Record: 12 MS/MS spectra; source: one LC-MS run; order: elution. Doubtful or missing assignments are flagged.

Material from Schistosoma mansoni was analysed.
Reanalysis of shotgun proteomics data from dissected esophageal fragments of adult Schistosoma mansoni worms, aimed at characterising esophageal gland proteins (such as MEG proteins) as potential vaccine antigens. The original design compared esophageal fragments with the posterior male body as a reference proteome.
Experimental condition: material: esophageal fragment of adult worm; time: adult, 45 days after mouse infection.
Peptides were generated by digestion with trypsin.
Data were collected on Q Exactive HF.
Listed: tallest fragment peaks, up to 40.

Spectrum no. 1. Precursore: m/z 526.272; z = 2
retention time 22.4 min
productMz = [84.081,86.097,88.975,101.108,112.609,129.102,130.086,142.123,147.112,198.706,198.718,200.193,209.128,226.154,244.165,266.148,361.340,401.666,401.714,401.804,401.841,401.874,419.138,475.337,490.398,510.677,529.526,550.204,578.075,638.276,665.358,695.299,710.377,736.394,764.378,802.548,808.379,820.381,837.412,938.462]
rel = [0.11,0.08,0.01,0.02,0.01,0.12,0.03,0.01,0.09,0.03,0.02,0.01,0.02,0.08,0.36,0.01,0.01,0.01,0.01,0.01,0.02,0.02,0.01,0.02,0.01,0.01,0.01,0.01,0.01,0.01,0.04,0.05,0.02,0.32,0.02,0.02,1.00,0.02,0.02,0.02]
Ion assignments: 147.112 (y1) | 244.165 (y2) | 837.412 (y7) | 938.462 (y8) | 808.379 (b7) | 129.102 (y1-H2O) | 130.086 (y1-NH3) | 226.154 (y2-H2O) | 820.381 (y7-NH3) | 84.081 (immonium K-NH3) | 86.097 (immonium L/I) | 101.108 (immonium K)
Peptide call: LTQTQVDPK, carrying a sodium ion in place of a proton (+21.982 Da) at an undetermined site
Estimated probability: 90%
From protein: 14 kDa fatty acid-binding protein (P29498)

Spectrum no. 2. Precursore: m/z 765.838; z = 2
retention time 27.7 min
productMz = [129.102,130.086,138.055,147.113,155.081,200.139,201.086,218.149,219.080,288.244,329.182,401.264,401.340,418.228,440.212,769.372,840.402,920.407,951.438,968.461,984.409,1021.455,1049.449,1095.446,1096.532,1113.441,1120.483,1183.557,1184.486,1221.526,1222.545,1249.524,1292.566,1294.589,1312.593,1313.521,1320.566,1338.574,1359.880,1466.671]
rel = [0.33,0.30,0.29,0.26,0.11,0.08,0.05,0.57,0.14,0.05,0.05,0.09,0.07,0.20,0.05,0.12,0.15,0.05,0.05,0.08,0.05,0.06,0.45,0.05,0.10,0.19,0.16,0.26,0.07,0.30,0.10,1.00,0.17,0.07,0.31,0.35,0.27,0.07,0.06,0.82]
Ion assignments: 147.113 (y1) | 218.149 (y2) | 418.228 (y4) | 769.372 (y7) | 840.402 (y8) | 968.461 (y9) | 1096.532 (y10) | 1183.557 (y11) | 1312.593 (y12) | 219.080 (b2) | 1113.441 (b10) | 1184.486 (b11) | 1313.521 (b12) | 129.102 (y1-H2O) | 130.086 (y1-NH3) | 200.139 (y2-H2O) | 329.182 (y3-H2O) | 951.438 (y9-NH3) | 1294.589 (y12-H2O) | 155.081 (b2-CH4SO) | 1049.449 (b10-CH4SO) | 1095.446 (b10-H2O) | 1120.483 (b11-CH4SO) | 1249.524 (b12-CH4SO) | 1320.566 (b13-CH4SO) | 201.086 (internal AE)
Peptide call: AM[Oxidation]ESQQASLEAEAK and a sodium ion in place of a proton (+21.982 Da), position not fixed by the fragments
Estimated probability: 90%

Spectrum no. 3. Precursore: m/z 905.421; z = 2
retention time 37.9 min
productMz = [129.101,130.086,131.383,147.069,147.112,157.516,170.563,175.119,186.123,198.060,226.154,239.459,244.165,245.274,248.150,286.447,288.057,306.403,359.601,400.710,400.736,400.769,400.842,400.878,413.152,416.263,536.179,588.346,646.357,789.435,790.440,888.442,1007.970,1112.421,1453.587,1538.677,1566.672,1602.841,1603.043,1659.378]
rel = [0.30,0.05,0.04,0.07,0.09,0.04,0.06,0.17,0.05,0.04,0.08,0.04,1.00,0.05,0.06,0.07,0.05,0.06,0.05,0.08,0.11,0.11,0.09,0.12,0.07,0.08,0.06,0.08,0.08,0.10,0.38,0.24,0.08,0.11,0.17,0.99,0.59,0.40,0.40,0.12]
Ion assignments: 147.112 (y1) | 244.165 (y2) | 186.123 (b2) | 1112.421 (b10) | 1453.587 (b14) | 1566.672 (b15) | 129.101 (y1-H2O) | 130.086 (y1-NH3) | 226.154 (y2-H2O) | 1538.677 (a15)
Peptide call: GKNEC[Carbamidomethyl]GIESDVNAGIPK plus a sodium ion in place of a proton (+21.982 Da), site not determined
Estimated probability: 40%

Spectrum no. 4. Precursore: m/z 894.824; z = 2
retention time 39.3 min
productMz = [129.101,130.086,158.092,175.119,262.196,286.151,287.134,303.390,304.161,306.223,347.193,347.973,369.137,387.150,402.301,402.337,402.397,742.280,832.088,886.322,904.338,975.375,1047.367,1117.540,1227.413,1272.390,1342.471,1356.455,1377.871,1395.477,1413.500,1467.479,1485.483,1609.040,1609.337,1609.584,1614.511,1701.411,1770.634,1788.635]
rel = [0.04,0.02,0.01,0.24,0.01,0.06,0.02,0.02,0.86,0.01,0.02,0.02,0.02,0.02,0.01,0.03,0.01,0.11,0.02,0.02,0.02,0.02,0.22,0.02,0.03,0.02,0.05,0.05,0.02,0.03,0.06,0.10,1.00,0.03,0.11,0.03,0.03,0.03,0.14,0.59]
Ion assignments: 175.119 (y1) | 304.161 (y2) | 742.280 (y5) | 387.150 (b3) | 1047.367 (b8) | 1485.483 (b11) | 158.092 (y1-NH3) | 286.151 (y2-H2O) | 287.134 (y2-NH3) | 1272.390 (y9-NH3) | 369.137 (b3-H2O) | 1467.479 (b11-H2O) | 1788.635 (prec)
Peptide call: EEQLYC[Carbamidomethyl]SDC[Carbamidomethyl]YDER with a sodium ion in place of a proton (+21.982 Da); the site is not settled
Estimated probability: 40%

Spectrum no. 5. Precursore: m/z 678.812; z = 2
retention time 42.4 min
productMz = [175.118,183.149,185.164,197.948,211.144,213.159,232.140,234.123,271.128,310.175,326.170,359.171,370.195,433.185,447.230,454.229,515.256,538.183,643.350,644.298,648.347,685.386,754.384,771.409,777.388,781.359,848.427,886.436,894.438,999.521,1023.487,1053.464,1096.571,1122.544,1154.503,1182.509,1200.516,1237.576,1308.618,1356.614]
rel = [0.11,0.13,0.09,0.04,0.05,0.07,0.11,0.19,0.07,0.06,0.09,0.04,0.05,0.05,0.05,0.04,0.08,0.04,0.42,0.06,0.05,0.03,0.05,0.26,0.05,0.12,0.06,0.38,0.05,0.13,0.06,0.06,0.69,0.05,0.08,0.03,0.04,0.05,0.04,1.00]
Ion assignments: 175.118 (y1) | 648.347 (y6) | 777.388 (y7) | 848.427 (y8) | 1182.509 (b12) | 1053.464 (y10-NH3) | 1154.503 (a12) | 1356.614 (prec)
Peptide call: ATNAEAEVAAMTR and a sodium ion in place of a proton (+21.982 Da), position not fixed by the fragments
Estimated probability: 40%

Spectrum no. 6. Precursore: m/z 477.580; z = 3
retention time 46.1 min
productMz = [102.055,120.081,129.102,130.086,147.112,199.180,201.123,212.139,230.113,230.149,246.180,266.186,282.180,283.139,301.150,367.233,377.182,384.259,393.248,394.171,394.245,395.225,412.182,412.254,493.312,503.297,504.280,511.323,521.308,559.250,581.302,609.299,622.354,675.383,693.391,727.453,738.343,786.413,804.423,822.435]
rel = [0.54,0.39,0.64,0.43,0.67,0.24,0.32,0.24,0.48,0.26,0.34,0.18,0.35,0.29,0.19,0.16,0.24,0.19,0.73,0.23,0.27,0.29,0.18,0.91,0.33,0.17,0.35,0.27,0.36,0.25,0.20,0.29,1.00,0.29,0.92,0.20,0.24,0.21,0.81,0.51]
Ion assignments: 147.112 (y1) | 246.180 (y2) | 393.248 (y3) | 521.308 (y4) | 622.354 (y5) | 693.391 (y6) | 822.435 (y7) | 230.149 (b2) | 609.299 (b5) | 738.343 (b6) | 129.102 (y1-H2O) | 130.086 (y1-NH3) | 503.297 (y4-H2O) | 504.280 (y4-NH3) | 675.383 (y6-H2O) | 804.423 (y7-H2O) | 212.139 (b2-H2O) | 412.254 (b4-H3PO4) | 511.323 (b5-H3PO4) | 581.302 (a5) | 230.113 (internal TQ) | 283.139 (internal ATQ-H2O) | 301.150 (internal ATQ) | 377.182 (internal TQF) | 102.055 (immonium E) | 120.081 (immonium F)
Peptide call: KTS[Phospho]LVEATQFVK
Estimated probability: 95%
Chemical formula: C61H104N15O22P; Intensity explained: 77%; From protein: RRM domain-containing protein (A0A5K4F3L3); Order not fixed by the main ion series: K1-T2, S3-V5

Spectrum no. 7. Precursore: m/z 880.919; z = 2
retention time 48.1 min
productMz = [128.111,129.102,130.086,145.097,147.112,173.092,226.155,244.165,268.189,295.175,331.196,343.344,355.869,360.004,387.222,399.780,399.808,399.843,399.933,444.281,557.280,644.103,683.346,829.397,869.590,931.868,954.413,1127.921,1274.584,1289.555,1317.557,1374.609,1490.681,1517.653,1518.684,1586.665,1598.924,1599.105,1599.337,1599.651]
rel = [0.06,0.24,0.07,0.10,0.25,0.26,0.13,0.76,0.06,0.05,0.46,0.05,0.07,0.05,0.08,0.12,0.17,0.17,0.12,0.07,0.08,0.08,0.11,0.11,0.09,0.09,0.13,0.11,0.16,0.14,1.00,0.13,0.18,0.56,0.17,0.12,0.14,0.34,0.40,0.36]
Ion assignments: 147.112 (y1) | 244.165 (y2) | 331.196 (y3) | 444.281 (y4) | 829.397 (y7) | 1374.609 (y14) | 173.092 (b2) | 387.222 (b4) | 1317.557 (b14) | 1517.653 (b16) | 129.102 (y1-H2O) | 130.086 (y1-NH3) | 226.155 (y2-H2O) | 145.097 (a2) | 1289.555 (a14)
Peptide call: TALTTGSGGADSFEISPK and a sodium ion in place of a proton (+21.982 Da), position not fixed by the fragments
Estimated probability: 40%

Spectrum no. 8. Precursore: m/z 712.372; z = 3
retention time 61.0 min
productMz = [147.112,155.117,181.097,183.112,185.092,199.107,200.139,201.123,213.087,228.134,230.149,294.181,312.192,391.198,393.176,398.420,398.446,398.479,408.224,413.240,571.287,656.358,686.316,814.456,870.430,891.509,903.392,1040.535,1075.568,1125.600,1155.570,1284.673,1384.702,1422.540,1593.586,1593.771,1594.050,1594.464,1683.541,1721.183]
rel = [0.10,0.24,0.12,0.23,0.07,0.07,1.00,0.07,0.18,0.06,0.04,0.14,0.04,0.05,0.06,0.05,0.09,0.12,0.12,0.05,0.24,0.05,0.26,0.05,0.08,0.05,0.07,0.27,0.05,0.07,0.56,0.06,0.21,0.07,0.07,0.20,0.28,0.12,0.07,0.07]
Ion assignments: 147.112 (y1) | 294.181 (y2) | 408.224 (y3) | 571.287 (y4) | 686.316 (y5) | 870.430 (y7) | 1040.535 (y9) | 1155.570 (y10) | 1384.702 (y12) | 228.134 (b2) | 391.198 (y3-NH3) | 200.139 (a2) | 181.097 (internal PT-H2O) | 185.092 (internal PD-CO) | 199.107 (internal PT) | 213.087 (internal PD) | 230.149 (internal TK) | 312.192 (internal PTI) | 413.240 (internal PTIT) | 656.358 (internal PTITKN[Deamidated])
Peptide call: NIPDPTITKN[Deamidated]GLAIDYNFK
Estimated probability: 90%
Chemical formula: C97H151N23O31; Intensity explained: 64%; Order not fixed by the main ion series: N1-I2, P3-I7, T8-K9, G11-L12, A13-I14

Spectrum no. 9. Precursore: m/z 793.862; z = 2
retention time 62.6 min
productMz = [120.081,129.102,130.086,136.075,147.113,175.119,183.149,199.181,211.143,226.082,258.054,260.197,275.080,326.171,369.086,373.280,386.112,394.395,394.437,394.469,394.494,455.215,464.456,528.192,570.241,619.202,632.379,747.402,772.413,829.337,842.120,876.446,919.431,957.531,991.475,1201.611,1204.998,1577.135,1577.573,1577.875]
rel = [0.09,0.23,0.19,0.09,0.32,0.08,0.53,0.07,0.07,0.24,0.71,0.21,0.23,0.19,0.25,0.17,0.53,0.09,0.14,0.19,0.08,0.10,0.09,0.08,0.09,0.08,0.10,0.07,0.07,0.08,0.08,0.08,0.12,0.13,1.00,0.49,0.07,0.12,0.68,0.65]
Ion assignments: 147.113 (y1) | 260.197 (y2) | 373.280 (y3) | 632.379 (y5) | 747.402 (y6) | 876.446 (y7) | 991.475 (y8) | 1201.611 (y10) | 275.080 (b2) | 386.112 (b3) | 129.102 (y1-H2O) | 130.086 (y1-NH3) | 258.054 (b2-NH3) | 369.086 (b3-NH3) | 183.149 (internal PI-CO) | 211.143 (internal PI) | 226.082 (internal NQ[Ammonia-loss]) | 326.171 (internal PID) | 455.215 (internal PIDE) | 570.241 (internal PIDED)
Peptide call: C[Carbamidomethyl]NQ[Ammonia-loss]PIDEDC[Carbamidomethyl]VLIK
Estimated probability: 65%
Could also be: C[Carbamidomethyl]N[Ammonia-loss]QPIDEDC[Carbamidomethyl]VLIK - 10%

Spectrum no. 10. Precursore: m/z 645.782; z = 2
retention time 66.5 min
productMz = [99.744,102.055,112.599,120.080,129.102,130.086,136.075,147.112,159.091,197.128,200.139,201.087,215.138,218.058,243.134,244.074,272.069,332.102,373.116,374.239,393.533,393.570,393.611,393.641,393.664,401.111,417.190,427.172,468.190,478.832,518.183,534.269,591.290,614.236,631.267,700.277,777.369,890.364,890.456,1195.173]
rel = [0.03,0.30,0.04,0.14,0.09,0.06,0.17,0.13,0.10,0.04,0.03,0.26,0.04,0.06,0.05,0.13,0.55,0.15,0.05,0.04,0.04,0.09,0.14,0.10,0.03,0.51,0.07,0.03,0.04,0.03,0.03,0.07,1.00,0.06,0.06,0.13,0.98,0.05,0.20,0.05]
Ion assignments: 147.112 (y1) | 374.239 (y3) | 534.269 (y4) | 591.290 (y5) | 777.369 (y6) | 890.456 (y7) | 272.069 (b3) | 401.111 (b4) | 700.277 (b6) | 129.102 (y1-H2O) | 130.086 (y1-NH3) | 244.074 (a3) | 373.116 (a4) | 201.087 (internal AE) | 215.138 (internal EL-CO) | 218.058 (internal GC[Carbamidomethyl]) | 243.134 (internal EL) | 332.102 (internal GC[Carbamidomethyl]N) | 518.183 (internal WGC[Carbamidomethyl]N) | 102.055 (immonium E) | 159.091 (immonium W)
Peptide call: C[Pyro-carbamidomethyl]GAELWGC[Carbamidomethyl]NIK
Estimated probability: 70%

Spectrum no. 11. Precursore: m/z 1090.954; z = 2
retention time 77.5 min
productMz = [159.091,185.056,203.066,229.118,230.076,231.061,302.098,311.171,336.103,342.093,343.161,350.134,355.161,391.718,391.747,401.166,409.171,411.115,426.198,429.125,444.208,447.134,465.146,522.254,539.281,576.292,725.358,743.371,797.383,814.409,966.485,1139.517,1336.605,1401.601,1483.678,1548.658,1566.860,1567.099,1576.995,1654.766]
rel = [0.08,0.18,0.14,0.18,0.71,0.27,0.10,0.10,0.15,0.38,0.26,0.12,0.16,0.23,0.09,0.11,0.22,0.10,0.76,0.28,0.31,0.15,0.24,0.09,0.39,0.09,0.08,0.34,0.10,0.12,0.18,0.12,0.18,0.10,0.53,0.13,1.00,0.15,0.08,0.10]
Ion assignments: 336.103 (y3) | 465.146 (y4) | 230.076 (b2) | 343.161 (b3) | 444.208 (b4) | 743.371 (b6) | 814.409 (b7) | 203.066 (y2-H2O) | 447.134 (y4-H2O) | 426.198 (b4-H2O) | 539.281 (b5-H2O) | 725.358 (b6-H2O) | 797.383 (b7-NH3) | 229.118 (internal VE) | 231.061 (internal N[Deamidated]D) | 302.098 (internal EGD) | 401.166 (internal EGDV) | 159.091 (immonium W)
Peptide call: DNLTLWASDQTAEGDVEN[Deamidated]DS
Estimated probability: 90%
Chemical formula: C89H133N23O41; Intensity explained: 49%; Order not fixed by the main ion series: D1-N2, L5-W6, S8-V16, N18-S20

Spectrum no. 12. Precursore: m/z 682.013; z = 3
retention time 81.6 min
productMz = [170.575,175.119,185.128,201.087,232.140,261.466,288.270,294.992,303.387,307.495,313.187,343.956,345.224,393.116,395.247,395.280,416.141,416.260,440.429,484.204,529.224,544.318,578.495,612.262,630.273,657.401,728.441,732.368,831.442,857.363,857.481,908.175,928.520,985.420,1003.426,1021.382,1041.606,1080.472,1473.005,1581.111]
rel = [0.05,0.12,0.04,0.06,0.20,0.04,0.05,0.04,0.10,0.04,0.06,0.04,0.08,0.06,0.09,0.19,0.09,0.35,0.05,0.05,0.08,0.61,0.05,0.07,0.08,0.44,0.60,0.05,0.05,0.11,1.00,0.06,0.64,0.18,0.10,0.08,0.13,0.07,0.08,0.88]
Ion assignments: 175.119 (y1) | 232.140 (y2) | 345.224 (y3) | 416.260 (y4) | 544.318 (y5) | 657.401 (y6) | 728.441 (y7) | 857.481 (y8) | 928.520 (y9) | 1041.606 (y10) | 416.141 (b4) | 529.224 (b5) | 630.273 (b6) | 1003.426 (b10) | 612.262 (b6-H2O) | 857.363 (b9-H2O) | 985.420 (b10-H2O) | 185.128 (internal LA) | 201.087 (internal AE) | 313.187 (internal QLA)
Peptide call: N[Deamidated]GNELTSGTQLAEALQAIGR
Estimated probability: 95%
Chemical formula: C84H142N26O33; Intensity explained: 70%; Order not fixed by the main ion series: N1-E4, S7-Q10